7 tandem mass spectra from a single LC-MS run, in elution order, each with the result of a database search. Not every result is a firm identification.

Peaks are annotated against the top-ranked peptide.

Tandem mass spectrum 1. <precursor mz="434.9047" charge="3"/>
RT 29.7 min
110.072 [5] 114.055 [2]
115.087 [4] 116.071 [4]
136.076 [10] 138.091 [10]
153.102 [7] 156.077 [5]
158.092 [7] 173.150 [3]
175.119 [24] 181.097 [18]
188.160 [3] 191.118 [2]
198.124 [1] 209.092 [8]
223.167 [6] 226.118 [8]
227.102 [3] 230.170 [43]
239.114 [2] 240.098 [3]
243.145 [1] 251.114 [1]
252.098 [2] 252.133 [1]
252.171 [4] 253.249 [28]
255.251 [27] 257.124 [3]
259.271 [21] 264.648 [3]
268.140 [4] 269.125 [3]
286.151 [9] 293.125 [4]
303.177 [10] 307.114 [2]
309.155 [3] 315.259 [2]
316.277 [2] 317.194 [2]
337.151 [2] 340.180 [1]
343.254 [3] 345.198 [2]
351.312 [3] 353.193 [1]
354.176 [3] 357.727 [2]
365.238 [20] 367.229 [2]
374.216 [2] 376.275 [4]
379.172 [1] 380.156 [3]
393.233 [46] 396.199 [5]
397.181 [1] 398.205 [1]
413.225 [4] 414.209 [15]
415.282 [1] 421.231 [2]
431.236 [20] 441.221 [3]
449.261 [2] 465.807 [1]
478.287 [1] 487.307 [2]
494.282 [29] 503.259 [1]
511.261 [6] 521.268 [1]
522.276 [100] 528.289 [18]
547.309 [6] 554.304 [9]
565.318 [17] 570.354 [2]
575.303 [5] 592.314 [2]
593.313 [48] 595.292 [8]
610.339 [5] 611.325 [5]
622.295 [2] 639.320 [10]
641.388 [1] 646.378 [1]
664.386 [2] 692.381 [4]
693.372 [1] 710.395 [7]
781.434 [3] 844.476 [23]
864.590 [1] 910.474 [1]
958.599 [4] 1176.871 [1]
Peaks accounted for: [(136.08, "imm(Y)"), (153.10, "T[-18.0106]P-CO internal"), (158.09, "y1-NH3+"), (175.12, "y1+"), (181.10, "T[-18.0106]P internal"), (198.12, "PQ-CO internal"), (226.12, "PQ internal"), (230.17, "intact tag"), (257.12, "QQ internal"), (264.65, "y4++"), (286.15, "y2-NH3+"), (303.18, "y2+"), (309.16, "T[-18.0106]PQ internal"), (354.18, "PQQ internal"), (365.24, "a1+"), (393.23, "b1+"), (413.23, "y3-H2O+"), (414.21, "y3-NH3+"), (431.24, "y3+"), (494.28, "a2+"), (511.26, "y4-NH3+"), (522.28, "b2+"), (528.29, "y4+"), (565.32, "a3+"), (575.30, "b3-H2O+"), (593.31, "b3+"), (611.33, "y5+"), (664.39, "a4+"), (692.38, "b4+"), (693.37, "y6-NH3+"), (710.40, "y6+"), (781.43, "y7+"), (910.47, "y8+")]
Best hit: [+229.1629]-YEAVT[-18.0106]PQQR
Reliability: probable
Competing matches: nothing close
Theoretical neutral mass: 1301.6931 Da
Intensity explained: 63%
Residues whose order the peaks leave open: none

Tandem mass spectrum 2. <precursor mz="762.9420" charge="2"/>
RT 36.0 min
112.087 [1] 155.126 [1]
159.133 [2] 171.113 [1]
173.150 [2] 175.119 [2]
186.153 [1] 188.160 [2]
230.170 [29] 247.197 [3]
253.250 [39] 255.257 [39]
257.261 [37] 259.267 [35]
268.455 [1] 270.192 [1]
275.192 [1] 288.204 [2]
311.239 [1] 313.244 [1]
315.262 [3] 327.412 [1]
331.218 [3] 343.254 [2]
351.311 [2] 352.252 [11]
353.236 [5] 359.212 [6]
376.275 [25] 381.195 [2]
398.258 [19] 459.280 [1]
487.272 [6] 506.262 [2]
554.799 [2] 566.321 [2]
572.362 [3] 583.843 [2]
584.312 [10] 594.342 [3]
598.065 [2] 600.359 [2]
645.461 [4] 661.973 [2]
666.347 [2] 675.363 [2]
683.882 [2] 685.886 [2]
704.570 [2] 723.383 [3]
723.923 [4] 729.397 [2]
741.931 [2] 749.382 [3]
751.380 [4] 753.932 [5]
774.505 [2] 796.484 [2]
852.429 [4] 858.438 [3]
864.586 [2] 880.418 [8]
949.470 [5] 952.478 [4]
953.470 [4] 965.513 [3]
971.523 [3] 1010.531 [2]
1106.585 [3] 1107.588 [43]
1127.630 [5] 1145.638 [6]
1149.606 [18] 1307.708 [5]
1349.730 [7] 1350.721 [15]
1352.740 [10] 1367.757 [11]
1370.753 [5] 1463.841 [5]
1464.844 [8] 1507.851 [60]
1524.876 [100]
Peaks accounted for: [(112.09, "imm(R-NH3)"), (230.17, "intact tag"), (331.22, "a1+"), (359.21, "b1+"), (376.28, "y1+"), (459.28, "a2+"), (487.27, "b2+"), (572.36, "a3+"), (583.84, "y7++"), (600.36, "b3+"), (645.46, "y3+"), (723.38, "a4+"), (751.38, "b4+"), (753.93, "prec-H2O++"), (774.51, "y4+"), (852.43, "a5+"), (880.42, "b5+"), (1149.61, "b7+"), (1524.88, "prec+")]
Best hit: [+229.1629]-EQIEELRK[+229.1629], carrying a sodium ion in place of a proton (+21.982 Da) at an undetermined site
Reliability: uncertain
Competing matches: nothing close

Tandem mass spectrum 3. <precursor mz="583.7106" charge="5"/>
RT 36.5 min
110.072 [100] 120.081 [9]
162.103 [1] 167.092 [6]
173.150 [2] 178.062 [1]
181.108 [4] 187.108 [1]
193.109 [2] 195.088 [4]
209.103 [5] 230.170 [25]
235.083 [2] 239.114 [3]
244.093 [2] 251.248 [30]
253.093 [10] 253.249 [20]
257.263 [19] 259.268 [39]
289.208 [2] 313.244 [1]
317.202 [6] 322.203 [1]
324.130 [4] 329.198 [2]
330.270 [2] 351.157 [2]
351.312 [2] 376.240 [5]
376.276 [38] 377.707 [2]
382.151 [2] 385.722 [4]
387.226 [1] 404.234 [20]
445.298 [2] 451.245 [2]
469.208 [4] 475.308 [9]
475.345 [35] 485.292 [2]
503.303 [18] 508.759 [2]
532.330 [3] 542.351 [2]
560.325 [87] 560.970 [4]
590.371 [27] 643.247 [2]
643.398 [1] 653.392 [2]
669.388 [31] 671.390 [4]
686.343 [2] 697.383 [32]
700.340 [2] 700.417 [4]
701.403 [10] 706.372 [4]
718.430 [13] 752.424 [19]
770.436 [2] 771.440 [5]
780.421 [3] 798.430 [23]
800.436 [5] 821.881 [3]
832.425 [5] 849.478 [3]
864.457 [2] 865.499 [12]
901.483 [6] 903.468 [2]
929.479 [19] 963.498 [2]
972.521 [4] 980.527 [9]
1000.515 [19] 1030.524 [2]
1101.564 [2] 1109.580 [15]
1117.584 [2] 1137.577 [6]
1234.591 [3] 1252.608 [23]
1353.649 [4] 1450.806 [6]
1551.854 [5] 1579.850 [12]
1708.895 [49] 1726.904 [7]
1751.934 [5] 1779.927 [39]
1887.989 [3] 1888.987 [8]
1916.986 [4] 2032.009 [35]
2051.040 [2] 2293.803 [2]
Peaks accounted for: [(110.07, "imm(H)"), (120.08, "imm(F)"), (167.09, "GH-CO internal"), (181.11, "AH-CO internal"), (187.11, "SV internal"), (195.09, "GH internal"), (209.10, "AH internal"), (230.17, "intact tag"), (239.11, "HT internal"), (244.09, "QD internal"), (253.09, "HD internal"), (289.21, "a1+"), (317.20, "b1+"), (324.13, "AHD internal"), (376.24, "a2+"), (376.28, "y1+"), (404.23, "b2+"), (445.30, "SK[+229.1629] internal"), (475.31, "a3+"), (475.35, "y2+"), (485.29, "b3-H2O+"), (503.30, "b3+"), (532.33, "a4+"), (542.35, "PSK[+229.1629] internal"), (560.33, "b4+"), (590.37, "y3+"), (643.40, "TPSK[+229.1629] internal"), (669.39, "a5+"), (671.39, "PSK[+229.1629]E internal"), (697.38, "b5+"), (700.42, "y4-H2O+"), (701.40, "y4-NH3+"), (706.37, "y14+++"), (718.43, "y4+"), (770.44, "a6+"), (780.42, "b6-H2O+"), (798.43, "b6+"), (800.44, "PSK[+229.1629]EE internal"), (865.50, "y5+"), (929.48, "PSK[+229.1629]EEE internal"), (963.50, "y6-NH3+"), (980.53, "y6+"), (1109.58, "y15++"), (1117.58, "y7+"), (1450.81, "b10-H2O+"), (1579.85, "b11-H2O+"), (1708.90, "b12-H2O+"), (1726.90, "b12+"), (1779.93, "b13-H2O+"), (1916.99, "b14-H2O+"), (2032.01, "b15-H2O+")]
Best hit: [+229.1629]-SSVGHTPSK[+229.1629]EEEAHDFQDVK[+229.1629]
Reliability: secure
Competing matches: nothing close
Theoretical neutral mass: 2913.5077 Da
Intensity explained: 73%
Residues whose order the peaks leave open: P7-E12

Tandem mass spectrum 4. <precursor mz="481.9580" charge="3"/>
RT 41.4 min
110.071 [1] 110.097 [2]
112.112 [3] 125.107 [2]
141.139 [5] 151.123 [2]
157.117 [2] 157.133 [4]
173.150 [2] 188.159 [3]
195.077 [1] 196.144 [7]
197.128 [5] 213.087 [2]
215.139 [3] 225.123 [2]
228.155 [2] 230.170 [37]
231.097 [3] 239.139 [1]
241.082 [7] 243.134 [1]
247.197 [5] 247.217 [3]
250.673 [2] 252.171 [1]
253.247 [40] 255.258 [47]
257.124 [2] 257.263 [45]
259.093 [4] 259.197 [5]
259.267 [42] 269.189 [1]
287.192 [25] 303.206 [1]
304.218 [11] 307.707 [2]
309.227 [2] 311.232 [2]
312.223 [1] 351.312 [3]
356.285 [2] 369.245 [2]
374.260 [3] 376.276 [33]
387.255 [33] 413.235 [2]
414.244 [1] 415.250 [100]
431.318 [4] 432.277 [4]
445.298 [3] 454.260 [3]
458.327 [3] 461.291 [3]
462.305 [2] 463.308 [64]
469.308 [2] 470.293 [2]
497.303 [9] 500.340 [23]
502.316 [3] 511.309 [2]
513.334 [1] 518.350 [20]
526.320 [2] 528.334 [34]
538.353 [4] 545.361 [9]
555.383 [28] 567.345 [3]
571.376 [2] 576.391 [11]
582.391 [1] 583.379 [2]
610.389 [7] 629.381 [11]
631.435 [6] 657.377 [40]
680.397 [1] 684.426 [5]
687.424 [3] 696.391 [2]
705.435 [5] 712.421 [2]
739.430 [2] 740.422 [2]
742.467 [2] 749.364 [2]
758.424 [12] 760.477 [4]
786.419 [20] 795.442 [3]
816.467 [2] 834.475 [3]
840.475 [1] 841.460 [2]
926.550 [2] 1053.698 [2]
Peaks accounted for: [(230.17, "intact tag"), (376.28, "y1+"), (445.30, "y2-H2O+"), (463.31, "y2+"), (469.31, "a2+"), (497.30, "b2+"), (576.39, "y3+"), (582.39, "a3+"), (610.39, "b3+"), (687.42, "y4-H2O+"), (705.44, "y4+"), (739.43, "b4+"), (816.47, "y5-H2O+"), (834.48, "y5+")]
Best hit: [+229.1629]-RQ[-17.0265]LEELSK[+229.1629]
Reliability: favoured
Competing matches: nothing close

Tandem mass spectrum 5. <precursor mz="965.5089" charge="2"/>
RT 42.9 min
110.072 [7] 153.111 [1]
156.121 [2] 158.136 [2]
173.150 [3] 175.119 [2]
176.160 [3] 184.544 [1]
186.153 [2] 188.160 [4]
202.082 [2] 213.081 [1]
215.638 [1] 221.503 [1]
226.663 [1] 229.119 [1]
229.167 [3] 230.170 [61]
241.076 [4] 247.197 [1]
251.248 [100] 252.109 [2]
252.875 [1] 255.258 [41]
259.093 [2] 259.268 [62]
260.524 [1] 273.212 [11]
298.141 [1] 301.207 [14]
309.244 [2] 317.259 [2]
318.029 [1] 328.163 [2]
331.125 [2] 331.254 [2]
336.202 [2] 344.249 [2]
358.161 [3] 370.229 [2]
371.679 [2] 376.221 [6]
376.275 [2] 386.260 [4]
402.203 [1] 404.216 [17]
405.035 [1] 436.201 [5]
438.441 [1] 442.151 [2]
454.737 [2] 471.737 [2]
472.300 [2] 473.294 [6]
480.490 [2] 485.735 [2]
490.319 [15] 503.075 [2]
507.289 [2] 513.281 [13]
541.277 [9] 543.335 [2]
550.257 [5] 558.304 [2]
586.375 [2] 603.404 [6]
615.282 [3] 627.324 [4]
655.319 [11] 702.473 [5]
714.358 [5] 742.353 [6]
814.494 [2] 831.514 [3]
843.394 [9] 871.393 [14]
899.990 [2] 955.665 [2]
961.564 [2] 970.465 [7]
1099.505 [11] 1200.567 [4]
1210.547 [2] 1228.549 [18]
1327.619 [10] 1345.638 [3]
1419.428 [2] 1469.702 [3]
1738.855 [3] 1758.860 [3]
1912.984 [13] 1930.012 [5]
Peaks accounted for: [(110.07, "imm(H)"), (230.17, "intact tag"), (273.21, "a1+"), (301.21, "b1+"), (331.13, "NSE internal"), (358.16, "EVE internal"), (376.22, "a2+"), (404.22, "b2+"), (436.20, "b6++"), (442.15, "CHNS internal"), (473.29, "y2-NH3+"), (485.74, "b7++"), (490.32, "y2+"), (513.28, "a3+"), (541.28, "b3+"), (550.26, "b8++"), (586.38, "y3-NH3+"), (603.40, "y3+"), (627.32, "a4+"), (655.32, "b4+"), (702.47, "y4+"), (714.36, "a5+"), (742.35, "b5+"), (814.49, "y5-NH3+"), (831.51, "y5+"), (843.39, "a6+"), (871.39, "b6+"), (970.47, "b7+"), (1099.51, "b8+"), (1210.55, "b9-H2O+"), (1228.55, "b9+"), (1327.62, "b10+"), (1930.01, "prec+")]
Best hit: [+229.1629]-ACHNSEVEEVIK[+229.1629]N
Reliability: probable
Competing matches: nothing close

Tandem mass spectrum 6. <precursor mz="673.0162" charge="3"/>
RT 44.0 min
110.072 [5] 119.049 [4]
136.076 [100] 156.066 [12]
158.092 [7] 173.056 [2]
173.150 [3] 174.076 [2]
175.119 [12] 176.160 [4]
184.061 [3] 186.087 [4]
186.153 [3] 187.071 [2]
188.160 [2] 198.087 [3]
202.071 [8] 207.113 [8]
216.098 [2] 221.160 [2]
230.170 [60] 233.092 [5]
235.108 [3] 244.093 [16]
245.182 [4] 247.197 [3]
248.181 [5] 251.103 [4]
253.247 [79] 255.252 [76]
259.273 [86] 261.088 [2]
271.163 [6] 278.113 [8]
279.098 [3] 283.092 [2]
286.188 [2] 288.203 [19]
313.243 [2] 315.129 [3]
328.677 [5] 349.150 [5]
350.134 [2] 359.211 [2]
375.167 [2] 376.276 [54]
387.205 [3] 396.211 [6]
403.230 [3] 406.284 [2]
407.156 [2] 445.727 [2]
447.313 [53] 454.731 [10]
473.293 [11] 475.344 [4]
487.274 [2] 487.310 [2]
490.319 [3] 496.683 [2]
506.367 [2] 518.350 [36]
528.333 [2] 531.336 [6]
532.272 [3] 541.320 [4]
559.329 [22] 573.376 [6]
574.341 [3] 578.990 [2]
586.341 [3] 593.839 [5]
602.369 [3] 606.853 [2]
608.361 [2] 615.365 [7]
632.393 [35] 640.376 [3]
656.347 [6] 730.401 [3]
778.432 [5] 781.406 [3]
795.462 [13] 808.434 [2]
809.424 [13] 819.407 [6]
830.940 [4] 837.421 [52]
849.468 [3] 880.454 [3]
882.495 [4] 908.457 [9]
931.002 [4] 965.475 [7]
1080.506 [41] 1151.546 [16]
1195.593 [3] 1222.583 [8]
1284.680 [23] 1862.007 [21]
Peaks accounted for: [(136.08, "imm(Y)"), (158.09, "NA-CO internal"), (173.06, "GD internal"), (186.09, "NA internal"), (187.07, "DA internal"), (207.11, "YA-CO internal"), (230.17, "intact tag"), (235.11, "YA internal"), (244.09, "AGD internal"), (251.10, "DY-CO internal"), (271.16, "b2-H2O++"), (278.11, "YN internal"), (279.10, "DY internal"), (315.13, "AGDA internal"), (328.68, "b3-H2O++"), (349.15, "AYN internal"), (350.13, "DYA internal"), (376.28, "y1+"), (407.16, "DYAG internal"), (445.73, "b5-H2O++"), (447.31, "y2+"), (454.73, "b5++"), (518.35, "y3+"), (531.34, "a2+"), (541.32, "b2-H2O+"), (559.33, "b2+"), (615.37, "y4-NH3+"), (632.39, "y4+"), (656.35, "b3-H2O+"), (778.43, "y5-NH3+"), (795.46, "y5+"), (809.42, "a4+"), (819.41, "b4-H2O+"), (837.42, "b4+"), (849.47, "y6-NH3+"), (908.46, "b5+"), (965.48, "b6+"), (1080.51, "b7+"), (1151.55, "b8+"), (1222.58, "b9+")]
Best hit: [+229.1629]-TK[+100.0160]DYAGDAAYNAAK[+229.1629]
Reliability: probable
Competing matches: nothing close
Theoretical neutral mass: 2016.0206 Da
Intensity explained: 56%
Residues whose order the peaks leave open: T1-K2, D3-Y4

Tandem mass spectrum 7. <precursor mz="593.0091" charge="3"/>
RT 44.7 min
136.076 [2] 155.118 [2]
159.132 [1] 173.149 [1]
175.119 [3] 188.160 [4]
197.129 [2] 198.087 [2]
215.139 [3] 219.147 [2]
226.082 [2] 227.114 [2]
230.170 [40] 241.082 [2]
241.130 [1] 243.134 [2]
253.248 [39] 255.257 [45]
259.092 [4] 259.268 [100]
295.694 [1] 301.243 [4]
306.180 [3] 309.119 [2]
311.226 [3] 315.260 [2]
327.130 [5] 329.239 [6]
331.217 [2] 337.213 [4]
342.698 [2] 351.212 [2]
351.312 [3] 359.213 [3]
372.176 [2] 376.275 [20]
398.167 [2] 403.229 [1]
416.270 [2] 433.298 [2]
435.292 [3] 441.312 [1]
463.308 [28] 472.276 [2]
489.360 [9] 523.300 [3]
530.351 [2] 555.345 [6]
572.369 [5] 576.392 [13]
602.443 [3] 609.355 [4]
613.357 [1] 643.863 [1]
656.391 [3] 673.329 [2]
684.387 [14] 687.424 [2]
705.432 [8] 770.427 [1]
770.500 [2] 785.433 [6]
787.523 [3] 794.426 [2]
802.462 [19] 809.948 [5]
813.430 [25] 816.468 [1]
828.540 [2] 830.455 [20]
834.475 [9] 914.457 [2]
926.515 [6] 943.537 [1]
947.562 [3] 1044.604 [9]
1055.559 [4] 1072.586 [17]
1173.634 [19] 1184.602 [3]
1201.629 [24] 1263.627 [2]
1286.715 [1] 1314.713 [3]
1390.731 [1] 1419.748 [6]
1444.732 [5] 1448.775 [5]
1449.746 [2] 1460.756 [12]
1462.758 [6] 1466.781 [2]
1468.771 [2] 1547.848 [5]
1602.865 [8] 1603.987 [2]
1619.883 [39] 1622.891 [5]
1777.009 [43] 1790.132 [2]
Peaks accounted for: [(230.17, "intact tag"), (301.24, "a1+"), (329.24, "b1+"), (342.70, "b4-NH3++"), (351.21, "b4++"), (372.18, "EQ[+0.9840]I internal"), (376.28, "y1+"), (416.27, "b2+"), (463.31, "y2+"), (472.28, "b6++"), (555.35, "b3-NH3+"), (572.37, "b3+"), (576.39, "y3+"), (684.39, "b4-NH3+"), (687.42, "y4-H2O+"), (705.43, "y4+"), (802.46, "a5+"), (813.43, "b5-NH3+"), (816.47, "y5-H2O+"), (830.46, "b5+"), (834.48, "y5+"), (926.52, "b6-NH3+"), (943.54, "b6+"), (947.56, "y6+"), (1055.56, "b7-NH3+"), (1072.59, "b7+"), (1173.63, "a8+"), (1184.60, "b8-NH3+"), (1201.63, "b8+"), (1286.72, "a9+"), (1314.71, "b9+"), (1448.78, "y10+"), (1777.01, "prec+")]
Best hit: [+229.1629]-VSREQ[+0.9840]IEELSK[+229.1629]
Reliability: secure
Competing matches: nothing close
Theoretical neutral mass: 1776.0035 Da
Intensity explained: 46%
Residues whose order the peaks leave open: none

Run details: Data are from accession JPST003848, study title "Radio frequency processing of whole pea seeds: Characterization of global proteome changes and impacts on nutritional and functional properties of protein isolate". Derived from Lathyrus oleraceus subsp. oleraceus. Sample conditions: material: seed protein isolate. The proteins were cleaved with trypsin. The spectra were recorded on Q Exactive.